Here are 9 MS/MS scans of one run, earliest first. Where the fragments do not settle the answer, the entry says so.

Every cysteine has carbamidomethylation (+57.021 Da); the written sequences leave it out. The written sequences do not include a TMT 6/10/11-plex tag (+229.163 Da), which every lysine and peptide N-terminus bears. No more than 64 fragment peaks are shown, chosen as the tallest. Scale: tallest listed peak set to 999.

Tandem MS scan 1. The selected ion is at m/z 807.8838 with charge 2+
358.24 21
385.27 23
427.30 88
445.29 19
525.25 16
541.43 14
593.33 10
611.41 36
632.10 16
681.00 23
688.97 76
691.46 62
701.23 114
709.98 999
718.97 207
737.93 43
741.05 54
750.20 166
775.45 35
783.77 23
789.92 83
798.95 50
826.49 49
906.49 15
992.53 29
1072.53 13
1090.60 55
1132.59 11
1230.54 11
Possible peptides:
1) QS(ph)PS(ph)PSTRPIR | 45%
2) QS(ph)PSPS(ph)TRPIR | 25%
3) QSPS(ph)PS(ph)TRPIR | 10%
Observed mass: 1613.753 Da
Annotation (best match): 358.24 b(1), 385.27 y(3), 427.30 b(2)-H3PO4, 525.25 b(2), 541.43 y(4), 691.46 b(4)-H3PO4, 798.95 p-H2O^2, 826.49 y(7), 992.53 y(9)-H3PO4, 1072.53 y(9)-H2O, 1090.60 y(9), 1132.59 b(8)-H3PO4, 1230.54 b(8)

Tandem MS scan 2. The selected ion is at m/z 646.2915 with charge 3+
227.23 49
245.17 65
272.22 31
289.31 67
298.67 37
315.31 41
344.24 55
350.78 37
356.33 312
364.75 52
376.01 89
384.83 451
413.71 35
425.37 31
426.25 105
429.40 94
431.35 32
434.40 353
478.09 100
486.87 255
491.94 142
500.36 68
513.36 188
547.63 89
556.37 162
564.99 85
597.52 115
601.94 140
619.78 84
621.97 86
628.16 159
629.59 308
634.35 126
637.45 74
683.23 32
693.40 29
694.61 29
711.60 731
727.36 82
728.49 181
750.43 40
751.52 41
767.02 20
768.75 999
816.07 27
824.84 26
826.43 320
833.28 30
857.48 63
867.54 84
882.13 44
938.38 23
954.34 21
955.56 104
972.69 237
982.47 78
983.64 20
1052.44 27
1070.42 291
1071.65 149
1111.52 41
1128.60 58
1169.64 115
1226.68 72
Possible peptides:
1) SNS(ph)EVEDVGPTSHNR | 80%
2) S(ph)NSEVEDVGPTSHNR | 20%
Observed mass: 1935.853 Da
Annotation (best match): 272.22 y(2)-NH3, 356.33 y(6)^2, 376.01 y(7)-H2O^2, 384.83 y(7)^2, 425.37 y(8)-H2O^2, 426.25 y(3), 431.35 b(2), 434.40 y(8)^2, 486.87 b(7)-H3PO4^2, 491.94 y(9)^2, 500.36 b(3)-H3PO4, 513.36 y(4), 547.63 y(10)-H2O^2, 556.37 y(10)^2, 564.99 b(9)-H3PO4^2, 629.59 b(4)-H3PO4, 693.40 y(6)-H2O, 711.60 y(6), 727.36 b(4), 728.49 b(5)-H3PO4, 750.43 y(7)-H2O, 768.75 y(7), 816.07 b(13)-H2O^2, 826.43 b(5), 833.28 b(14)-H3PO4^2, 857.48 b(6)-H3PO4, 867.54 y(8), 882.13 b(14)^2, 938.38 b(6)-NH3, 955.56 b(6), 972.69 b(7)-H3PO4, 982.47 y(9), 983.64 y(9) 13C, 1052.44 b(7)-H2O, 1070.42 b(7), 1111.52 y(10), 1128.60 b(9)-H3PO4, 1169.64 b(8), 1226.68 b(9)

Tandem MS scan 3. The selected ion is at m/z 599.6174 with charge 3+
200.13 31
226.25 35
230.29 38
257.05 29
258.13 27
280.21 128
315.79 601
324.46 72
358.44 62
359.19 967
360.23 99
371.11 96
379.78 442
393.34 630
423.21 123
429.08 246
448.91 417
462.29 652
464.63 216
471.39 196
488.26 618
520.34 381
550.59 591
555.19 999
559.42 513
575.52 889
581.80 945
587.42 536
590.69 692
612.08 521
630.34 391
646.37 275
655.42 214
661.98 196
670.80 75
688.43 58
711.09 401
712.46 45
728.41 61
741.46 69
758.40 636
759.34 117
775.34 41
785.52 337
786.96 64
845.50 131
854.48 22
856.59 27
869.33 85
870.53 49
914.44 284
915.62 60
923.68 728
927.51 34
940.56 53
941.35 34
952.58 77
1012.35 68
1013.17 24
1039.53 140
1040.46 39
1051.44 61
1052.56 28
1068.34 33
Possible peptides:
1) GSQGAQSS(ph)PLSEPSR | 99%
Chemical formula: C67[13C]4H119N21[15N]O30P
Monoisotopic mass: 1795.8305 Da
Error: -0.1 ppm
Observed mass: 1795.830 Da
Annotation: 280.21 b(4)^2, 359.19 y(3), 360.23 y(3) 13C, 393.34 y(7)^2, 423.21 b(7)^2, 471.39 y(9)-H3PO4^2, 488.26 y(4), 520.34 y(9)^2, 555.19 b(9)^2, 559.42 b(4), 612.08 b(10)^2, 630.34 b(5), 646.37 b(11)-H2O^2, 655.42 b(11)^2, 670.80 b(12)-H3PO4^2, 688.43 y(6), 711.09 b(12)-H2O^2, 712.46 y(13)^2, 741.46 b(6)-NH3, 758.40 b(6), 759.34 b(6) 13C, 785.52 y(7), 845.50 b(7), 854.48 y(8)-H3PO4, 914.44 b(8)-H3PO4, 915.62 b(8)-H3PO4 13C, 1012.35 b(8), 1013.17 b(8) 13C, 1039.53 y(9), 1040.46 y(9) 13C

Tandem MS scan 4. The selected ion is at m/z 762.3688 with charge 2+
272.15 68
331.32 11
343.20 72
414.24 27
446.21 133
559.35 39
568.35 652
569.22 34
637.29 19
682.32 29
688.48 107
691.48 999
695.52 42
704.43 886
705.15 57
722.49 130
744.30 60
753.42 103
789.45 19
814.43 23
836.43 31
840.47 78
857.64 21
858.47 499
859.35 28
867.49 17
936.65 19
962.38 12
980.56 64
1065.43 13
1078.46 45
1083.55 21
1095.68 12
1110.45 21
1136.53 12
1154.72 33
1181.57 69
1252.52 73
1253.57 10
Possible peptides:
1) TDLETS(ph)PGAAPR | 99%
Chemical formula: C58[13C]4H104N16[15N]O25P
Monoisotopic mass: 1522.7231 Da
Error: -0.1 ppm
Observed mass: 1522.723 Da
Annotation: 272.15 y(2), 343.20 y(3), 414.24 y(4), 446.21 b(2), 559.35 b(3), 568.35 y(6), 569.22 y(6) 13C, 637.29 y(7)-H3PO4, 688.48 b(4), 753.42 p-H2O^2, 789.45 b(5), 836.43 y(8), 858.47 b(6)-H3PO4, 859.35 b(6)-H3PO4 13C, 867.49 y(9)-H3PO4, 980.56 y(10)-H3PO4, 1078.46 y(10), 1083.55 b(9)-H3PO4, 1095.68 y(11)-H3PO4, 1110.45 b(8), 1154.72 b(10)-H3PO4, 1181.57 b(9), 1252.52 b(10), 1253.57 b(10) 13C

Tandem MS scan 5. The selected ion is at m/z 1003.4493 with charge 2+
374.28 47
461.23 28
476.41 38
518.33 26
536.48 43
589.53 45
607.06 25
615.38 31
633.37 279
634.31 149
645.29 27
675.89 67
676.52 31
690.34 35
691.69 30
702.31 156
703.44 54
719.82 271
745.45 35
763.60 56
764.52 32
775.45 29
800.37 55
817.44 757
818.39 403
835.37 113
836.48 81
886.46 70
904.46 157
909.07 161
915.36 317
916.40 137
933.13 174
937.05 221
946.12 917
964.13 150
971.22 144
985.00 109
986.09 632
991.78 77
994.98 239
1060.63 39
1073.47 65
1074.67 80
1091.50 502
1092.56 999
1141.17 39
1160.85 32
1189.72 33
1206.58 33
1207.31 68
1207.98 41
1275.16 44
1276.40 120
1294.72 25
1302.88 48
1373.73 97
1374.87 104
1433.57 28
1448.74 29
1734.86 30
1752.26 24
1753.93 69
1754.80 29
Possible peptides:
1) GSSGDS(ph)DSPGSSSLSLTR | 95%
Chemical formula: C73[13C]4H130N22[15N]O37P
Monoisotopic mass: 2004.8840 Da
Error: +0.0 ppm
Observed mass: 2004.884 Da
Annotation: 374.28 b(2), 461.23 b(3), 476.41 y(4), 518.33 b(4), 589.53 y(5), 615.38 b(5)-H2O, 633.37 b(5), 634.31 b(5) 13C, 676.52 y(6), 702.31 b(6)-H3PO4, 703.44 b(6)-H3PO4 13C, 745.45 y(7)-H2O, 763.60 y(7), 764.52 y(7) 13C, 800.37 b(6), 817.44 b(7)-H3PO4, 818.39 b(7)-H3PO4 13C, 904.46 b(8)-H3PO4, 915.36 b(7), 916.40 b(7) 13C, 1073.47 y(11)-H2O, 1074.67 y(11)-NH3, 1091.50 y(11), 1189.72 y(12)-NH3, 1206.58 y(12), 1373.73 y(13), 1374.87 y(13) 13C

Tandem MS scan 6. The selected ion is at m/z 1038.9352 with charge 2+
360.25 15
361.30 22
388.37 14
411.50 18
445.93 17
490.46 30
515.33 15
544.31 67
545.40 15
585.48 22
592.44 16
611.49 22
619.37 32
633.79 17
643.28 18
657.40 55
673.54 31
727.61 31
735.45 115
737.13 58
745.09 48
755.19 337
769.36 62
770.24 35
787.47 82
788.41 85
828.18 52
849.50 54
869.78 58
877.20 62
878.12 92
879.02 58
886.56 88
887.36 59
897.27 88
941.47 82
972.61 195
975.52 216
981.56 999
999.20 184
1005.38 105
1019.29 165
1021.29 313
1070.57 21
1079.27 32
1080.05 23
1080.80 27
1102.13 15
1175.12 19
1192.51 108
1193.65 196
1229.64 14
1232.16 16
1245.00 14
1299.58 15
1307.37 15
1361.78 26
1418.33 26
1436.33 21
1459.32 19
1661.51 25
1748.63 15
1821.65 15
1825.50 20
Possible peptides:
1) ASSS(ph)QDLAMEEEEEGR | 50%
2) ASS(ph)SQDLAMEEEEEGR | 40%
3) AS(ph)SSQDLAMEEEEEGR | 10%
Observed mass: 2075.856 Da
Annotation (best match): 360.25 a(2), 361.30 y(3), 490.46 y(4), 544.31 b(4)-H3PO4, 545.40 b(4)-H3PO4 13C, 619.37 y(5), 787.47 b(6)-H3PO4, 877.20 y(7), 981.56 b(7)-NH3, 1079.27 y(9), 1192.51 y(10)

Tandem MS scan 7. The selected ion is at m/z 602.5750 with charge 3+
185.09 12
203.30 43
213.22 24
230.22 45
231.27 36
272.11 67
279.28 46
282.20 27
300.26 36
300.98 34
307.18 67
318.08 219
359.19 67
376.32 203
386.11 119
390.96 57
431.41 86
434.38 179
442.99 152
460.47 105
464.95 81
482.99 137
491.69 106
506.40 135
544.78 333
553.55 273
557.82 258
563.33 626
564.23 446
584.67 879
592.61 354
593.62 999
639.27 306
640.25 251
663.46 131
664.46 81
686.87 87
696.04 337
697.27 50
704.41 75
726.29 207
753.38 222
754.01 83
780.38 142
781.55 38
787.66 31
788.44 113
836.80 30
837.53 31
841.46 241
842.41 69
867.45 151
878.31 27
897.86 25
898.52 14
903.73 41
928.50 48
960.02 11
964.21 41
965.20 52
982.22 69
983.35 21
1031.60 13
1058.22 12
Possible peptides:
1) EFGYDSPHDLDS(ph)D | 99%
Chemical formula: C72[13C]4H106N16[15N]O32P
Monoisotopic mass: 1804.7032 Da
Error: -0.0 ppm
Observed mass: 1804.703 Da
Annotation: 203.30 y(2)-H3PO4, 300.98 y(2), 318.08 y(3)-H3PO4, 359.19 b(1), 434.38 y(8)-H3PO4^2, 464.95 b(6)^2, 491.69 y(9)-H3PO4^2, 506.40 b(2), 563.33 b(3), 639.27 b(9)^2, 686.87 b(10)-H2O^2, 696.04 b(10)^2, 726.29 b(4), 753.38 b(11)^2, 780.38 y(7)-H3PO4, 781.55 y(7)-H3PO4 13C, 836.80 b(12)^2, 841.46 b(5), 842.41 b(5) 13C, 867.45 y(8)-H3PO4, 878.31 y(7), 928.50 b(6), 965.20 y(8)

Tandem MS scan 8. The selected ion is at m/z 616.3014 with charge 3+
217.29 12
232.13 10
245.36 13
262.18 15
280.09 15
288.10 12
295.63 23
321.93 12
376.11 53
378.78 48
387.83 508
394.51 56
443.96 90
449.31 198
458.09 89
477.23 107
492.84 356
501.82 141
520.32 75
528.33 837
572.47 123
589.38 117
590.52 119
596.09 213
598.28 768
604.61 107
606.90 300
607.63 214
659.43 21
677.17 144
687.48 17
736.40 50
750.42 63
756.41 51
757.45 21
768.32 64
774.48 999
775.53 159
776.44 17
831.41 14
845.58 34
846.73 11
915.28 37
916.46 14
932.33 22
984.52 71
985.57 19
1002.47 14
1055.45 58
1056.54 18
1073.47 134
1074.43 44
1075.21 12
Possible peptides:
1) LS(ph)NGSFSAPSLTNSR | 70%
2) LSNGS(ph)FSAPSLTNSR | 25%
Observed mass: 1845.882 Da
Annotation (best match): 262.18 y(2), 295.63 y(5)^2, 376.11 y(3), 378.78 y(7)-H2O^2, 387.83 y(7)^2, 477.23 y(4), 492.84 b(7)-H2O^2, 501.82 b(7)^2, 528.33 b(8)-H2O^2, 659.43 y(6)-H2O, 736.40 b(12)^2, 750.42 b(5)-H2O, 756.41 y(7)-H2O, 757.45 y(7)-H2O 13C, 768.32 b(5), 774.48 y(7), 775.53 y(7) 13C, 845.58 y(8), 846.73 y(8) 13C, 915.28 b(6), 916.46 b(6) 13C, 932.33 y(9), 1002.47 b(7), 1055.45 b(8)-H2O, 1056.54 b(8)-H2O 13C, 1073.47 b(8), 1074.43 b(8) 13C

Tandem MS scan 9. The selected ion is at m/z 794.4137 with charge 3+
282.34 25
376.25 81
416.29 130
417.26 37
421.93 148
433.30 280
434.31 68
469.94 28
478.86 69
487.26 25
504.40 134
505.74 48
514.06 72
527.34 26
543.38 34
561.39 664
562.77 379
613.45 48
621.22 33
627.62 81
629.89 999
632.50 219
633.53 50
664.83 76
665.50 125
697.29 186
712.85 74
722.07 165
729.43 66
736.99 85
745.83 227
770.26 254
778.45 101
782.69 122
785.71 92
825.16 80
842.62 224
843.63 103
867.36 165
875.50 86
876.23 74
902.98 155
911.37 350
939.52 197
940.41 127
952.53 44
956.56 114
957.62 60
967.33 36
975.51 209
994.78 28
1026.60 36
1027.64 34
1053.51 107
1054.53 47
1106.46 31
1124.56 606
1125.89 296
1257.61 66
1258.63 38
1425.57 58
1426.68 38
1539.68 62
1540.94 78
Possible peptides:
1) SQS(ph)VDINAPGFNPLAGAGK | 65%
2) S(ph)QSVDINAPGFNPLAGAGK | 35%
Observed mass: 2380.219 Da
Annotation (best match): 376.25 y(1), 416.29 y(2)-NH3, 421.93 y(7)^2, 433.30 y(2), 434.31 y(2) 13C, 478.86 y(8)^2, 504.40 y(3), 527.34 b(7)^2, 561.39 y(4), 562.77 b(8)^2 or b(9)-H3PO4^2, 613.45 b(4)-H3PO4, 632.50 y(5), 633.53 y(5) 13C, 722.07 y(13)^2, 778.45 y(14)^2, 842.62 y(7), 843.63 y(7) 13C, 875.50 b(14)^2, 911.37 b(15)^2, 939.52 b(6) or b(16)^2, 956.56 y(8), 957.62 y(8) 13C, 1026.60 b(8)-H3PO4, 1053.51 b(7), 1054.53 b(7) 13C, 1124.56 b(8), 1425.57 b(11), 1426.68 b(11) 13C, 1539.68 b(12)

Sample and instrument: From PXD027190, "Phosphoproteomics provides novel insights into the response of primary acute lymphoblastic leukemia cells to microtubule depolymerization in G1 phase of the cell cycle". The analysed material came from Homo sapiens. Peptides were produced with trypsin as the protease. The measurements were made on Orbitrap Fusion Lumos. Fragment m/z values are accurate only to about 0.5.